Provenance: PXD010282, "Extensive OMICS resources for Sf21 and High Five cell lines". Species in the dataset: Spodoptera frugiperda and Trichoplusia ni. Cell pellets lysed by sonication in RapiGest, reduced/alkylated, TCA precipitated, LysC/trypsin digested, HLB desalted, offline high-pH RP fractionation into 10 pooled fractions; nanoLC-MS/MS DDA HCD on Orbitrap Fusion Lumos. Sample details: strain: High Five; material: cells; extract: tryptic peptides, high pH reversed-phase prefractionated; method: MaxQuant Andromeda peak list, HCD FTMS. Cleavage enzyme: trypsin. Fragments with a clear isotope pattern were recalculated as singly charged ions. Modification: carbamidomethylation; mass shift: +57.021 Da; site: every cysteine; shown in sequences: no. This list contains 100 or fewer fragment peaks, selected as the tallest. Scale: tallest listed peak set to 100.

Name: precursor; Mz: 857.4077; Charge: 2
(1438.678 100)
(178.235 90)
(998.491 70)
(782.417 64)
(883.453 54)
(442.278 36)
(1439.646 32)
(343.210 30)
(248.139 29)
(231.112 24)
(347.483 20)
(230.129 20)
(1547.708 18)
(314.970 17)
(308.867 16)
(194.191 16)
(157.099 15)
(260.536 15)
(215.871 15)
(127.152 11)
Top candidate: QFPDEVDTPQDVPAR [0.90]
PTMs: none
Chemical formula: C74H112N20O27
Theoretical neutral mass: 1712.8006 Da
Precursor mass error: +0.2 ppm
Matched intensity: 48%
Bond coverage: 5 of 14
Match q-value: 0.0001
Order not fixed by the main ion series: Q1-F2, P3-V6, D7-T8, P9-D11, P13-R15
Labelled peaks: [(248.14, "a2"), (343.21, "y3"), (442.28, "y4"), (782.42, "y7"), (998.49, "y9"), (1438.68, "y13")]